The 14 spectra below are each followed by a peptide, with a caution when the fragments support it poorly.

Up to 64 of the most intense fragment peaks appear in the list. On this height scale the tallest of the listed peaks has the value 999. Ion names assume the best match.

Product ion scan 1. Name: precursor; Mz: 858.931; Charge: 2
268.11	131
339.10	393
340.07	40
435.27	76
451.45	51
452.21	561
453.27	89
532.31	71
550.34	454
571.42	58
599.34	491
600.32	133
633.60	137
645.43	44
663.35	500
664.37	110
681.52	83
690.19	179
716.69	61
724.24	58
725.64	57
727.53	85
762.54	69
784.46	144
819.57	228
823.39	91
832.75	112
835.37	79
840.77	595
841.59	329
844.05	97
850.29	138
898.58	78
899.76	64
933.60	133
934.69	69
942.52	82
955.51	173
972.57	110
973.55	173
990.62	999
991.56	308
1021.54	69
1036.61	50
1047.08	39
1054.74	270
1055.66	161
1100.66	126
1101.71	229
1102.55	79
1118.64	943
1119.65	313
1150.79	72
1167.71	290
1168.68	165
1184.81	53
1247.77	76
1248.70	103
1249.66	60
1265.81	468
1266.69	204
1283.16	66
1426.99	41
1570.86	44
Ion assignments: 550.34: y(6), 663.35: y(7), 762.54: y(8), 819.57: y(9), 933.60: y(10), 990.62: y(11), 1118.64: y(12), 1265.81: y(13), 633.60: y(13)++, 690.19: y(14)++, 725.64: y(15)++, 268.11: b(3), 339.10: b(4), 452.21: b(5), 599.34: b(6), 727.53: b(7), 784.46: b(8), 898.58: b(9), 955.51: b(10), 1054.74: b(11), 1167.71: b(12), 1426.99: b(15), 1570.86: b(17), 532.31: y(6)-H2O, 645.43: y(7)-H2O, 972.57: y(11)-H2O, 973.55: y(11)-NH3, 1100.66: y(12)-H2O, 1101.71: y(12)-NH3, 1247.77: y(13)-H2O, 1248.70: y(13)-NH3, 1036.61: b(11)-H2O, 1150.79: b(12)-NH3, 571.42: a(6), 850.29: precursor-H2O++, 453.27: b(5) isotope, 600.32: b(6) isotope, 664.37: y(7) isotope, 934.69: y(10) isotope, 991.56: y(11) isotope, 1055.66: b(11) isotope, 1102.55: y(12)-NH3 isotope, 1119.65: y(12) isotope, 1168.68: b(12) isotope, 1249.66: y(13)-NH3 isotope, 1266.69: y(13) isotope
Best candidate: LN(-17.03)GALFQGNGVIDGSGSK (confidence 70%)

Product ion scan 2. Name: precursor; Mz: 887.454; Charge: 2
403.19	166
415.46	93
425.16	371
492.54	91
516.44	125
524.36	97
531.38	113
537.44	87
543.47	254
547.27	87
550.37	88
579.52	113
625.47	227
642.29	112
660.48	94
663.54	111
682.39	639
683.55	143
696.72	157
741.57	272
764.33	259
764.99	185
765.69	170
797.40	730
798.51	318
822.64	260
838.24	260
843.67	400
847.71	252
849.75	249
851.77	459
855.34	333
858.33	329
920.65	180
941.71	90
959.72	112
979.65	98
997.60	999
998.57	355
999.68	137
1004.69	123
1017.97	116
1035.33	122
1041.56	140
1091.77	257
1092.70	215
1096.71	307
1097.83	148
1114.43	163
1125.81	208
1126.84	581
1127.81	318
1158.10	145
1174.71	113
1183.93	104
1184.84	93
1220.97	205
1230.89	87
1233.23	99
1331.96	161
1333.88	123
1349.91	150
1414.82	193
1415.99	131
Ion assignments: 425.16: y(3), 524.36: y(4), 625.47: y(5), 682.39: y(6), 797.40: y(7), 997.60: y(9), 1096.71: y(10), 1183.93: y(11), 1414.82: y(14), 838.24: y(16)++, 1349.91: b(14), 979.65: y(9)-H2O, 660.48: b(7)-H2O, 959.72: b(10)-H2O, 683.55: y(6) isotope, 798.51: y(7) isotope, 998.57: y(9) isotope, 1097.83: y(10) isotope, 1184.84: y(11) isotope, 1415.99: y(14) isotope
Best candidate: VFLGSSSVLSN(+0.98)GTVYSR (confidence 98%)
Modifications: deamidation on N11
Elemental formula: C78H124N20O27
Monoisotopic mass: 1772.8945 Da
Explained intensity: 40%
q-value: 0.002
Order not fixed by the main ion series: F2-L3, G4-S6, L9-S10, Y15-R17

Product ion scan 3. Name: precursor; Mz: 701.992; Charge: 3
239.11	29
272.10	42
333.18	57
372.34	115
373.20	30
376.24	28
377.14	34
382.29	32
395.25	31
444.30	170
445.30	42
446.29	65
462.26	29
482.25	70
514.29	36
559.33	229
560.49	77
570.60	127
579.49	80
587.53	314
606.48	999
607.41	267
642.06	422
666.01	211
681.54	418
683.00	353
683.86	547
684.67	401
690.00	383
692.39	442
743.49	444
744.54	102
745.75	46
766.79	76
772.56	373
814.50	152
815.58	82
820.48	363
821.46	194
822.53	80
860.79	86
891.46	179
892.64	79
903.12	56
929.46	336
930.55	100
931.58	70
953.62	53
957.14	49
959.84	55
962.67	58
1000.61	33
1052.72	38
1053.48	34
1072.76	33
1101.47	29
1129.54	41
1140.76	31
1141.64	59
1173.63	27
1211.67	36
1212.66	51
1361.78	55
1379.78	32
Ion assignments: 444.30: y(4), 559.33: y(5), 820.48: y(7), 891.46: y(8), 446.29: y(8)++, 1173.63: y(11), 587.53: y(11)++, 953.62: y(18)++, 814.50: b(8), 929.46: b(9), 570.60: b(11)++, 1211.67: b(12), 606.48: b(12)++, 642.06: b(13)++, 772.56: b(15)++, 690.00: b(14)-H2O++, 445.30: y(4) isotope, 560.49: y(5) isotope, 815.58: b(8) isotope, 821.46: y(7) isotope, 892.64: y(8) isotope, 930.55: b(9) isotope
Best candidate: VPVAEGC(+57.02)TDPNAANFDPTAR as its M+2 isotope (confidence 90%)
Modifications: carbamidomethylation on C7
Elemental formula: C88H136N26O32S
Monoisotopic mass: 2100.9535 Da
Explained intensity: 50%
Order not fixed by the main ion series: V1-P2, V3-T8, P10-N11, N14-F15, P17-R20

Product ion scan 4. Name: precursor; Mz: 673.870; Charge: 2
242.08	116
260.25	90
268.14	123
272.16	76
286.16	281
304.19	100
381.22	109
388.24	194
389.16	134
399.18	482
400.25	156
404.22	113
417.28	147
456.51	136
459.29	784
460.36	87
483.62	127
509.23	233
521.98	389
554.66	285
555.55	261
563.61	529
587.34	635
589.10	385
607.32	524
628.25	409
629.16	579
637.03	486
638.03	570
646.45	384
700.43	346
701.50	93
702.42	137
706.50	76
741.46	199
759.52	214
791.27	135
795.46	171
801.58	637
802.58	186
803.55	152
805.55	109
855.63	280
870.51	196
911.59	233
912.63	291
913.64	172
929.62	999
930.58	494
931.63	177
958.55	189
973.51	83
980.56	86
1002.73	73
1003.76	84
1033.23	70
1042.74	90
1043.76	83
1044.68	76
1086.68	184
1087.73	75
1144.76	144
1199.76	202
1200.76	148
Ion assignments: 260.25: y(2), 388.24: y(3), 459.29: y(4), 587.34: y(5), 700.43: y(6), 801.58: y(7), 929.62: y(8), 1042.74: y(9), 521.98: y(9)++, 304.19: b(3), 417.28: b(4), 646.45: b(6), 759.52: b(7), 958.55: b(9), 1086.68: b(10), 1199.76: b(11), 911.59: y(8)-H2O, 912.63: y(8)-NH3, 286.16: b(3)-H2O, 399.18: b(4)-H2O, 741.46: b(7)-H2O, 870.51: b(8)-NH3, 400.25: b(4)-H2O isotope, 460.36: y(4) isotope, 701.50: y(6) isotope, 802.58: y(7) isotope, 913.64: y(8)-NH3 isotope, 930.58: y(8) isotope, 1087.73: b(10) isotope, 1200.76: b(11) isotope
Best candidate: DSTIQTLQAQIK as its M+1 isotope (confidence 99%)
Modifications: none
Elemental formula: C57H100N16O21
Monoisotopic mass: 1344.7249 Da
Explained intensity: 55%
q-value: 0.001
Order not fixed by the main ion series: D1-T3

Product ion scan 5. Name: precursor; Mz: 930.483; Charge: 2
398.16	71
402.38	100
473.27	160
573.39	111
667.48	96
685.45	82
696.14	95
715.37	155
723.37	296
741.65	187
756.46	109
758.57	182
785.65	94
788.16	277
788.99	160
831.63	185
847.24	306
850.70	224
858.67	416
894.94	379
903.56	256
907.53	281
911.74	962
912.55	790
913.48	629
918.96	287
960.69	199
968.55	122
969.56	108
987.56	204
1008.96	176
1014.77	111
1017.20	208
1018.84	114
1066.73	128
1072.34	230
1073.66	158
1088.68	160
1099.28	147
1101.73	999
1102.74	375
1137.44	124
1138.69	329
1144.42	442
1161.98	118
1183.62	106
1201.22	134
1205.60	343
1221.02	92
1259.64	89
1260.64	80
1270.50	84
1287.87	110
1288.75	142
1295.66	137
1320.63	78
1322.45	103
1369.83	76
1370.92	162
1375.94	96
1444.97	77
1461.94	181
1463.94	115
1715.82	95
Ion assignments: 473.27: y(5), 685.45: y(7), 756.46: y(8), 903.56: y(9), 1101.73: y(11), 1287.87: y(12), 1461.94: y(14), 573.39: b(6), 1288.75: b(12), 1444.97: b(14), 398.16: y(4)-H2O, 667.48: y(7)-H2O, 987.56: y(10)-NH3, 741.65: b(7)-H2O, 1369.83: b(13)-H2O, 1102.74: y(11) isotope
Best candidate: ELGVSSWPTFAIVGPN(+0.98)GK (confidence 95%)
Modifications: deamidation on N16
Elemental formula: C86H130N20O26
Monoisotopic mass: 1858.9465 Da
Explained intensity: 24%
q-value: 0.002
Order not fixed by the main ion series: E1-V4, P8-T9, P15-K18

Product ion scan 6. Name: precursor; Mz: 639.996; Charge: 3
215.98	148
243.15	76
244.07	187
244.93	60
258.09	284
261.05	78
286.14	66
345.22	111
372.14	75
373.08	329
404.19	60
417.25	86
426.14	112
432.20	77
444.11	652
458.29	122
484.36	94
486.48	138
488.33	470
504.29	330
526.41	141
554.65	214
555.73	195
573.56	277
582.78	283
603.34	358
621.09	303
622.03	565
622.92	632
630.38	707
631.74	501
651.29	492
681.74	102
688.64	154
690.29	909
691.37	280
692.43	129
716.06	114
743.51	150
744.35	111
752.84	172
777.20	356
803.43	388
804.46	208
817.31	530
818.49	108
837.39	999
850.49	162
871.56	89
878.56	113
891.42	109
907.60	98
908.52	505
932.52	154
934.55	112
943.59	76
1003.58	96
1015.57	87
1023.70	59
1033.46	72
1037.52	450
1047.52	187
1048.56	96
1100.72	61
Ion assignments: 417.25: y(3), 488.33: y(4), 603.34: y(5), 690.29: y(6), 803.43: y(7), 932.52: y(8), 1047.52: y(9), 631.74: y(11)++, 688.64: y(12)++, 752.84: y(13)++, 817.31: y(14)++, 582.78: y(15)+++, 743.51: b(6), 372.14: b(6)++, 871.56: b(7), 716.06: b(12)++, 258.09: a(2), 691.37: y(6) isotope, 804.46: y(7) isotope, 1048.56: y(9) isotope
Best candidate: (+57.02)-DLKEISKDEISDALER (confidence 50%) or D(+57.02)LKEISKDEISDALER (confidence 15%)
The peaks do not settle the modification site.

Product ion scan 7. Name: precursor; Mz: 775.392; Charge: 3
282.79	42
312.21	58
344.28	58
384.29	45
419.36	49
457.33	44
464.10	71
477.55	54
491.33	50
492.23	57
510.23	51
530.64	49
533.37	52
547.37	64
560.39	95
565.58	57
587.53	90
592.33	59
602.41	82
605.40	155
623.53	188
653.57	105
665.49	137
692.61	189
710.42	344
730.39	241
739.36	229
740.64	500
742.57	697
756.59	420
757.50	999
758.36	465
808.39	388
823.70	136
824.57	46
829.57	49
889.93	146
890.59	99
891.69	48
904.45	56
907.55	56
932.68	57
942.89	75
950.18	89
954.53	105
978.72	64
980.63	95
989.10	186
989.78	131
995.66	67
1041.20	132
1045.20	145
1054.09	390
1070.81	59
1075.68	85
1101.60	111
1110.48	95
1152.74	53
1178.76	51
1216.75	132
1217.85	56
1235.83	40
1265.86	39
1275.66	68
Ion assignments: 419.36: y(4), 547.37: y(5), 710.42: y(6), 823.70: y(7), 995.66: y(9), 954.53: b(8), 1216.75: b(10), 665.49: b(11)++, 808.39: b(14)++, 889.93: b(15)++, 989.10: b(17)++, 1110.48: b(19)++, 742.57: b(13)-H2O++, 1217.85: b(10) isotope
Best candidate: LDNLQQEIDFLTALYQAELS (confidence 90%)
Modifications: none
Elemental formula: C104H162N24O36
Monoisotopic mass: 2323.1584 Da
Explained intensity: 28%
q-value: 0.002
Order not fixed by the main ion series: L1-I8, D9-F10, T12-A13, E18-L19

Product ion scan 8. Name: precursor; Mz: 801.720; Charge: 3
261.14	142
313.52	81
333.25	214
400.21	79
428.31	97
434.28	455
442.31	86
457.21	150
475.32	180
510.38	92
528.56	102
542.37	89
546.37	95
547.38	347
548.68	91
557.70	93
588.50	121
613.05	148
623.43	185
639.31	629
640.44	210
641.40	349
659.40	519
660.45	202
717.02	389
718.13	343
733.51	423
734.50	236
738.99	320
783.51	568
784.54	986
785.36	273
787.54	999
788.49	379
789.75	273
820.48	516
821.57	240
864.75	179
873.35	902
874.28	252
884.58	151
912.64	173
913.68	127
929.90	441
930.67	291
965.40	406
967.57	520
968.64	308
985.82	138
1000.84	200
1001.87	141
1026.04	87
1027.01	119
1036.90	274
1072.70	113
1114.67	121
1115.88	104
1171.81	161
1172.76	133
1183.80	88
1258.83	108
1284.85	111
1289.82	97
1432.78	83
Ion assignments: 434.28: y(4), 547.38: y(5), 733.51: y(6), 820.48: y(7), 967.57: y(8), 1114.67: y(9), 1432.78: y(13), 717.02: y(13)++, 873.35: y(16)++, 929.90: y(17)++, 965.40: y(18)++, 1000.84: y(19)++, 475.32: b(6), 546.37: b(7), 659.40: b(8), 787.54: b(9), 884.58: b(10), 985.82: b(20)++, 457.21: b(6)-H2O, 641.40: b(8)-H2O, 783.51: b(17)-H2O++, 333.25: y(3) or b(4), 1027.01: b(21)-H2O++ or y(20)-H2O++, 660.45: b(8) isotope, 734.50: y(6) isotope, 788.49: b(9) isotope, 821.57: y(7) isotope, 968.64: y(8) isotope
Best candidate: ASSSAAALQPSSSSGFFSWLTGEK (confidence 99%)
Modifications: none
Elemental formula: C106H159N27O37
Monoisotopic mass: 2402.1390 Da
Explained intensity: 58%
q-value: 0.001
Order not fixed by the main ion series: A1-A5, S12-G15, T21-K24

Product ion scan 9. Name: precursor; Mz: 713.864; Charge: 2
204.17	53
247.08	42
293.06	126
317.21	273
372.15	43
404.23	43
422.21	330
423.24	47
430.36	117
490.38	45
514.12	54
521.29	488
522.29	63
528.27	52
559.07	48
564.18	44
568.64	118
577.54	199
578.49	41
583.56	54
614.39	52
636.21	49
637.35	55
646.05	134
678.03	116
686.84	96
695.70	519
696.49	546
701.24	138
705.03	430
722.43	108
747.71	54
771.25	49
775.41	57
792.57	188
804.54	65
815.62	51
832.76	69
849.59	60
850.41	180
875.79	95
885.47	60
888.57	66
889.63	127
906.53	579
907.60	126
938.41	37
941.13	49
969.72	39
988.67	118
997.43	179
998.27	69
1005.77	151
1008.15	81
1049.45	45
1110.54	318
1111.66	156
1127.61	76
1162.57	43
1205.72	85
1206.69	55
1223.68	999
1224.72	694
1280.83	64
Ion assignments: 204.17: y(2), 317.21: y(3), 430.36: y(4), 577.54: y(5), 792.57: y(7), 906.53: y(8), 1005.77: y(9), 293.06: b(2), 422.21: b(3), 521.29: b(4), 722.43: b(6), 850.41: b(7), 997.43: b(8), 1110.54: b(9), 1223.68: b(10), 775.41: y(7)-NH3, 888.57: y(8)-H2O, 988.67: y(9)-NH3, 404.23: b(3)-H2O, 1205.72: b(10)-H2O, 705.03: precursor-H2O++, 423.24: b(3) isotope, 522.29: b(4) isotope, 578.49: y(5) isotope, 907.60: y(8) isotope, 998.27: b(8) isotope, 1111.66: b(9) isotope, 1224.72: b(10) isotope
Best candidate: (+27.99)-TYEVNSQFLIGK (confidence 85%)
Modifications: formylation on the N-terminus
Elemental formula: C65H99N15O21
Monoisotopic mass: 1425.7140 Da
Explained intensity: 65%
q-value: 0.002
Order not fixed by the main ion series: T1-Y2, G11-K12

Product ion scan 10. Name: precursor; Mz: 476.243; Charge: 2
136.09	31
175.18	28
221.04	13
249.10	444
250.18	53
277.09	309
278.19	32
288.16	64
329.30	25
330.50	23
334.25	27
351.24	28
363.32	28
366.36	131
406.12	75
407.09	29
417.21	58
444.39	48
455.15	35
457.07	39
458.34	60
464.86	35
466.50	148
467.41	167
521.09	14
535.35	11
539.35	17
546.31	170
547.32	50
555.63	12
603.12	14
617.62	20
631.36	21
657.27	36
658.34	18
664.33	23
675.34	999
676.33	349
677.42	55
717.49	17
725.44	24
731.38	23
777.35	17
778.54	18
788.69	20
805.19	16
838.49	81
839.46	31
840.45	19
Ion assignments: 175.18: y(1), 288.16: y(2), 417.21: y(3), 546.31: y(4), 675.34: y(5), 838.49: y(6), 277.09: b(2), 406.12: b(3), 664.33: b(5), 777.35: b(6), 657.27: y(5)-H2O, 249.10: a(2), 467.41: precursor-H2O++, 136.09: imm(Y), 407.09: b(3) isotope, 547.32: y(4) isotope, 676.33: y(5) isotope, 839.46: y(6) isotope
Best candidate: LYEEEIR (confidence 85%)
Modifications: none
Elemental formula: C42H66N10O15
Monoisotopic mass: 950.4709 Da
Explained intensity: 74%
Order not fixed by the main ion series: none

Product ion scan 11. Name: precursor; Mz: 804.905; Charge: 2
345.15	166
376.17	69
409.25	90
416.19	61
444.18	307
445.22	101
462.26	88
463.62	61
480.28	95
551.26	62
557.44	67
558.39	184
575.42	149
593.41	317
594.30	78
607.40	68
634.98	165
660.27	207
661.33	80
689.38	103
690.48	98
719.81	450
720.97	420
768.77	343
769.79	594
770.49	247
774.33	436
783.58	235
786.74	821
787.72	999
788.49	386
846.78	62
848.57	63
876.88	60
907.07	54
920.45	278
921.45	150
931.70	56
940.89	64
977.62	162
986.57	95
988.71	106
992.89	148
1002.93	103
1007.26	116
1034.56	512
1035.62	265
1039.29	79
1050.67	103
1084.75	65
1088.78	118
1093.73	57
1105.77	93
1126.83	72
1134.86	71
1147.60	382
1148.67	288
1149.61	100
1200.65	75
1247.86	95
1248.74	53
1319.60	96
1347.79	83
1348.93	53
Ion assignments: 409.25: y(3), 480.28: y(4), 593.41: y(5), 920.45: y(8), 1034.56: y(9), 1147.60: y(10), 1347.79: y(12), 462.26: b(4), 575.42: b(5), 689.38: b(6), 1200.65: b(11), 345.15: b(3)-H2O, 557.44: b(5)-H2O, 558.39: b(5)-NH3, 594.30: y(5) isotope, 921.45: y(8) isotope, 1035.62: y(9) isotope, 1148.67: y(10) isotope, 1348.93: y(12) isotope
Best candidate: (+57.02)-FGTVLNDPDLASFR (confidence 55%)

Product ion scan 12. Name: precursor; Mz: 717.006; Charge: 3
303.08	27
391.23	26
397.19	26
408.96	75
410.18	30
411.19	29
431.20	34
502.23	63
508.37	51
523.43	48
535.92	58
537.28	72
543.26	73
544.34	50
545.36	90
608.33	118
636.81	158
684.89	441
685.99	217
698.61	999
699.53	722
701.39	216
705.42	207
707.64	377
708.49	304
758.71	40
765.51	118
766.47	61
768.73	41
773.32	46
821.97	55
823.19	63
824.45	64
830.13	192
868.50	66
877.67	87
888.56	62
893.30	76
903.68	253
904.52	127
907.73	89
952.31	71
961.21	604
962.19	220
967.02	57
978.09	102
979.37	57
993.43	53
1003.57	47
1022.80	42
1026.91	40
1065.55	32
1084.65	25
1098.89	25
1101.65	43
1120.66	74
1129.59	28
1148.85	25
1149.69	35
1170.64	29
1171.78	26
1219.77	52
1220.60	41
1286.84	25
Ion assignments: 502.23: y(5), 608.33: y(12)++, 636.81: y(13)++, 707.64: y(15)++, 765.51: y(16)++, 830.13: y(17)++, 903.68: y(18)++, 961.21: y(19)++, 824.45: b(16)++, 888.56: b(18)++
Best candidate: DLDFEDAAGN(+0.98)GKGDQIGAINK (confidence 60%) or DLDFEDAAGNGKGDQ(+0.98)IGAINK (confidence 25%)
The peaks do not settle the modification site.

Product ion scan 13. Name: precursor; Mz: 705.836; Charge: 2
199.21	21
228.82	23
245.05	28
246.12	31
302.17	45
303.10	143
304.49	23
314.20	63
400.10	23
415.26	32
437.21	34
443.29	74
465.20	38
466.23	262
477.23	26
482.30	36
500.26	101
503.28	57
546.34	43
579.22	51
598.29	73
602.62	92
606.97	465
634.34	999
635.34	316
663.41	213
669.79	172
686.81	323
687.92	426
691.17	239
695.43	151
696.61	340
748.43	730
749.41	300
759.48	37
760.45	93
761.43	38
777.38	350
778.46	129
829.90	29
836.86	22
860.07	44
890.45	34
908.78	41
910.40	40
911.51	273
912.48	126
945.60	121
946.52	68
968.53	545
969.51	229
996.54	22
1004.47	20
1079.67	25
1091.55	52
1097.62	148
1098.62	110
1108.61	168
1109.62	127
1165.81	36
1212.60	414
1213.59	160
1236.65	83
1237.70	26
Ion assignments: 246.12: y(2), 303.10: y(3), 466.23: y(4), 634.34: y(6), 748.43: y(7), 911.51: y(8), 968.53: y(9), 1097.62: y(10), 1212.60: y(11), 606.97: y(11)++, 199.21: b(2), 314.20: b(3), 443.29: b(4), 500.26: b(5), 663.41: b(6), 777.38: b(7), 945.60: b(9), 1108.61: b(10), 1236.65: b(12), 1079.67: y(10)-H2O, 482.30: b(5)-H2O, 759.48: b(7)-H2O, 760.45: b(7)-NH3, 1091.55: b(10)-NH3, 415.26: a(4), 696.61: precursor-H2O++, 635.34: y(6) isotope, 749.41: y(7) isotope, 761.43: b(7)-NH3 isotope, 778.46: b(7) isotope, 912.48: y(8) isotope, 946.52: b(9) isotope, 969.51: y(9) isotope, 1098.62: y(10) isotope, 1109.62: b(10) isotope, 1213.59: y(11) isotope, 1237.70: b(12) isotope
Best candidate: VVDEGYNPAYGAR (confidence 99%)
Modifications: none
Elemental formula: C62H91N17O21
Monoisotopic mass: 1409.6575 Da
Explained intensity: 78%
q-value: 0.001
Order not fixed by the main ion series: P8-A9

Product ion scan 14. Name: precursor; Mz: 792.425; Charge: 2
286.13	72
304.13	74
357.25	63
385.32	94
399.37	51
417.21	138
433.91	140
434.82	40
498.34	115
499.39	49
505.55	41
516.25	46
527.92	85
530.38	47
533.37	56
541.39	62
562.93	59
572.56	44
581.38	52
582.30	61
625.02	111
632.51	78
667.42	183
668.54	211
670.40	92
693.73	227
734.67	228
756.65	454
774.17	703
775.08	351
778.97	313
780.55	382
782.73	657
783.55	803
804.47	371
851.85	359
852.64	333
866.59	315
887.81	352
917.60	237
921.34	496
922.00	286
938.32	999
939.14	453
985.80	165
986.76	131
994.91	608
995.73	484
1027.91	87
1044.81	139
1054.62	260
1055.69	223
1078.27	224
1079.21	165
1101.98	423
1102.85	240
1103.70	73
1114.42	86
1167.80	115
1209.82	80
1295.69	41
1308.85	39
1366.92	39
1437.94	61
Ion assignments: 632.51: y(6), 804.47: y(8), 917.60: y(9), 1054.62: y(10), 527.92: y(10)++, 1167.80: y(11), 304.13: b(2), 417.21: b(3), 530.38: b(4), 667.42: b(5), 780.55: b(6), 505.55: b(9)++, 1209.82: b(11), 1308.85: b(12), 1437.94: b(13), 357.25: y(3)-H2O, 286.13: b(2)-H2O, 399.37: b(3)-H2O, 783.55: precursor-H2O++
Best candidate: (+27.99)-QFLLHIATGAEVEK (confidence 85%)
Modifications: formylation on the N-terminus
Elemental formula: C72H114N18O22
Monoisotopic mass: 1582.8355 Da
Explained intensity: 23%
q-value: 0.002
Order not fixed by the main ion series: Q1-F2, A7-T8, A10-E11

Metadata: The sample under study is from Populus tremula x Populus alba. The study asks whether poplar LYM2 paralogs and PcLYM2-2 splice variants are made as proteins and bind chitin. Leaf protein extracts of soil-grown grey poplar were enriched on chitin magnetic beads, and the pull-downs were separated by SDS-PAGE, digested in-gel and analysed by LC-MS/MS; there is no control group. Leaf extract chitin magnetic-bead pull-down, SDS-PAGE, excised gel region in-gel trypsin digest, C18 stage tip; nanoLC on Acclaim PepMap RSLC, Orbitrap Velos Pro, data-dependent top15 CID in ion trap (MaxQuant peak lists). Digestion was done with trypsin. Spectra were acquired on LTQ Orbitrap Velos. Low-resolution MS/MS; allow 0.5 m/z on fragment masses.